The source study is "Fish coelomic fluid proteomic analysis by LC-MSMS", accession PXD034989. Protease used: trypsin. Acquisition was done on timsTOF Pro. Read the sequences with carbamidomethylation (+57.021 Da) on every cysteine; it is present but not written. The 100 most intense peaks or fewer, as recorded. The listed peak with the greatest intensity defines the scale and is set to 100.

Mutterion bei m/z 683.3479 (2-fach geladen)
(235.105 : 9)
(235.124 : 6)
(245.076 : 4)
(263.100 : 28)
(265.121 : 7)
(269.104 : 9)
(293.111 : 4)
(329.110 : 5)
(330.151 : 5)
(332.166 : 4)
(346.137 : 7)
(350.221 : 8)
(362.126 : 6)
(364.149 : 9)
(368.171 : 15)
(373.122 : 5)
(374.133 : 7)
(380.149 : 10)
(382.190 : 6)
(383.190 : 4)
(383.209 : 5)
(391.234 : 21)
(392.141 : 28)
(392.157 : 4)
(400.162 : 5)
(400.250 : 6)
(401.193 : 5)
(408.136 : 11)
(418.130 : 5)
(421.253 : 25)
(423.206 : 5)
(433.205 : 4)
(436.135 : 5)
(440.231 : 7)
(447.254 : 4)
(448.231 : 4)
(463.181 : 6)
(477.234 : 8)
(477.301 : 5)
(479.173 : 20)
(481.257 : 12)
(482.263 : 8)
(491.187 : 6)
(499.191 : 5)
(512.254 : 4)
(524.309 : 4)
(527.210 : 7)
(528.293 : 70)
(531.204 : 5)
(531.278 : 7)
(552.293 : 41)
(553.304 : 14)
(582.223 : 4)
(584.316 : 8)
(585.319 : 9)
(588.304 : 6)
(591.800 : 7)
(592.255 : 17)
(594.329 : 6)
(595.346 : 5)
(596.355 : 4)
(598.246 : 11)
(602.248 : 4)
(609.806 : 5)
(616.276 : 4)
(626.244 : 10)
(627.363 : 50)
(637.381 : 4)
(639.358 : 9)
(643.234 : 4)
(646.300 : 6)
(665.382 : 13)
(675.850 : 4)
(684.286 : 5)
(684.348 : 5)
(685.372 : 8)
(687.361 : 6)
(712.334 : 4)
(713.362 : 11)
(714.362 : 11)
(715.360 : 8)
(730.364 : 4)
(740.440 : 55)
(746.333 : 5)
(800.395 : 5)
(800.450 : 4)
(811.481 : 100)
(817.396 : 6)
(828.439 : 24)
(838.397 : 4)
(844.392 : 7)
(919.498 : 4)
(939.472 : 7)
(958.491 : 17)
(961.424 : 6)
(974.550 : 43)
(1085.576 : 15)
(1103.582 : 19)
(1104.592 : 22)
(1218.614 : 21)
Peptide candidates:
1. FDEYALVHMIK [confident]
Source protein: Lipocalin-like (LOC113042283, A0A6P6JEW4); Position in protein: 120-130; Measured neutral mass: 1364.681 Da
Identified fragments: 235.105 = a(2), 245.076 = internal-DE, 263.100 = b(2), 269.104 = internal-HM, 293.111 = internal-EY, 364.149 = a(3), 368.171 = internal-VHM, 374.133 = b(3)-H2O, 382.190 = internal-HMI, 391.234 = y(3), 392.141 = b(3), 408.136 = internal-DEY, 421.253 = internal-ALVH, 447.254 = internal-YALV, 477.234 = internal-EYAL, 479.173 = internal-DEYA, 481.257 = internal-LVHM, 482.263 = internal-LVHM iso1, 528.293 = y(4), 552.293 = y(9)(2+), 598.246 = a(5), 609.806 = y(10)(2+), 626.244 = b(5), 627.363 = y(5), 740.440 = y(6), 811.481 = y(7), 838.397 = b(7), 974.550 = y(8), 1085.576 = y(9)-H2O, 1103.582 = y(9), 1104.592 = y(9) iso1, 1218.614 = y(10)